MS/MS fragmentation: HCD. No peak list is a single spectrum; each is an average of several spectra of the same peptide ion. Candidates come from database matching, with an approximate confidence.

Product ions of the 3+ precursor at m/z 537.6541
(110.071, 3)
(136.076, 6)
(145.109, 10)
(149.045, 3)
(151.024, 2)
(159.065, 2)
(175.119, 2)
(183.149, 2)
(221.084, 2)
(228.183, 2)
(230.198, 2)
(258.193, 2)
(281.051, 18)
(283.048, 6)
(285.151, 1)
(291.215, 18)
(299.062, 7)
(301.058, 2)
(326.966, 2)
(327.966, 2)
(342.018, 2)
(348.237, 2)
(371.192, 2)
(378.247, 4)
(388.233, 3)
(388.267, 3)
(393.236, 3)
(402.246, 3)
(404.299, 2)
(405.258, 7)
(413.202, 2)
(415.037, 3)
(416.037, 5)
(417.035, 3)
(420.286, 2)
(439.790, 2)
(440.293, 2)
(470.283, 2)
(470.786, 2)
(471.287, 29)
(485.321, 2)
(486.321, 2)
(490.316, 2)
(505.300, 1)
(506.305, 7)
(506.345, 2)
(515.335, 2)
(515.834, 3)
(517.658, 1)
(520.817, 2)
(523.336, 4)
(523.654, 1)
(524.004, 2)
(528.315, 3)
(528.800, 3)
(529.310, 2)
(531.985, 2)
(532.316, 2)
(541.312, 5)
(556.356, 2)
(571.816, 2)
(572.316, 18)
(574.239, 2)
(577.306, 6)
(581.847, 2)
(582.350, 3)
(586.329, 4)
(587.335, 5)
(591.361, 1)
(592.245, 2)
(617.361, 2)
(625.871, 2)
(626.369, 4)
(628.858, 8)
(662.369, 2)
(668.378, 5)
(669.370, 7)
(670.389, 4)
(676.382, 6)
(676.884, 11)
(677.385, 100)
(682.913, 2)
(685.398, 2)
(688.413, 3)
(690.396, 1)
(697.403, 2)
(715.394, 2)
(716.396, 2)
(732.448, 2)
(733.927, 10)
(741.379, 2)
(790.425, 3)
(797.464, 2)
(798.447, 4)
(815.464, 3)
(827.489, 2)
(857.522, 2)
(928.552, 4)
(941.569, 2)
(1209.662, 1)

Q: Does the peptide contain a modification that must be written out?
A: Yes. The peptide carries the following: an iTRAQ 4-plex tag on the N-terminus, an iTRAQ 4-plex tag on K6 and an iTRAQ 4-plex tag on K10.

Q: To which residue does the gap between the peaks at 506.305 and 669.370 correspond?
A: Gap: 163.065 | Match: tyrosine (Y) | Residue mass: 163.063

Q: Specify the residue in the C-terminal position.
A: Lysine, K.

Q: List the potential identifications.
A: (itraq4)-IPISDK(itraq4)YSQK(itraq4)
Confidence: 0.99
Competing matches: none close

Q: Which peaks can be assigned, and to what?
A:
136.076 Y immonium
145.109 cleaved tag
230.198 a1
258.193 b1
291.215 y1
388.233 int(DK(itraq4))
402.246 y2-NH3
413.202 int(PISD)
471.287 y5²⁺
506.305 y3
528.800 y6²⁺
529.310 y6²⁺+i
572.316 y7²⁺
628.858 y8²⁺
668.378 y9-H2O²⁺
669.370 y4
670.389 b5
677.385 y9²⁺
685.398 int(PISDK(itraq4))
941.569 y5

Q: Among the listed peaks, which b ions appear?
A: b1 and b5.